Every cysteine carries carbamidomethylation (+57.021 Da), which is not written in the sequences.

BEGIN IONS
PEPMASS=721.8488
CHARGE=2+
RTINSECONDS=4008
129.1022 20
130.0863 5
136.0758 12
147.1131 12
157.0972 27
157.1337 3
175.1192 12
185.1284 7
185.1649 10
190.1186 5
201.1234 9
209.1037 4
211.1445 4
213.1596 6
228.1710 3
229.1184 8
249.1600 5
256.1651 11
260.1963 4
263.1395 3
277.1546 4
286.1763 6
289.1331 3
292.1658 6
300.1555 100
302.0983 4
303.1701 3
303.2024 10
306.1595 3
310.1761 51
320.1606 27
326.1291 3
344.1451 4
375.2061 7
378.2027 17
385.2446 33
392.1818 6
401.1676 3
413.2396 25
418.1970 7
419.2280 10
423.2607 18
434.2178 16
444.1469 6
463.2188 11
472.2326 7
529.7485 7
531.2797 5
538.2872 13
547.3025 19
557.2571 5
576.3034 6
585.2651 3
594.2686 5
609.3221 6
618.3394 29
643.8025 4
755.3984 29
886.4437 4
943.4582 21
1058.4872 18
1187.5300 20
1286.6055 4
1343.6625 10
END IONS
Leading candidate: (carb)-LVEDGMHALGAMR (very strong, 99%)
Modified residues: carbamylation on the N-terminus | Formula: C59H99N19O19S2 | Calculated mass: 1441.6806 Da | Error: +1.7 ppm | Bonds covered: 11 of 12 | Protein: Vacuolar fusion protein MON1 homolog B (MON1B, Q7L1V2) | Location: 369-381 | Protein's organism: Homo sapiens | Residues whose order the peaks leave open: G10-A11
Fragment assignments: 129.10 (a1) | 157.10 (b1) | 175.12 (y1) | 228.17 (a2) | 256.17 (b2) | 289.13 (y2-NH3) | 302.10 (internal EDG) | 306.16 (y2) | 326.13 (internal GMH) | 344.15 (internal VED) | 378.20 (y7++) | 401.17 (internal VEDG) | 434.22 (y4) | 472.23 (y9++) | 529.75 (y10++) | 547.30 (y5) | 557.26 (b5) | 585.27 (y11-H2O++) | 594.27 (y11++) | 618.34 (y6) | 643.80 (y12++) | 755.40 (y7) | 886.44 (y8) | 943.46 (y9) | 1058.49 (y10) | 1187.53 (y11) | 1286.61 (y12)

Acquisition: Sample species: Homo sapiens. Recorded for this sample: clinical group: histologically normal; time: adult; material: monocytes; extract: basic reversed-phase peptide fractionation; method: basic reversed-phase fractionation, LTQ Orbitrap Elite; fraction: 27. The protein sample was treated with trypsin for digestion. Fragmentation mode: HCD.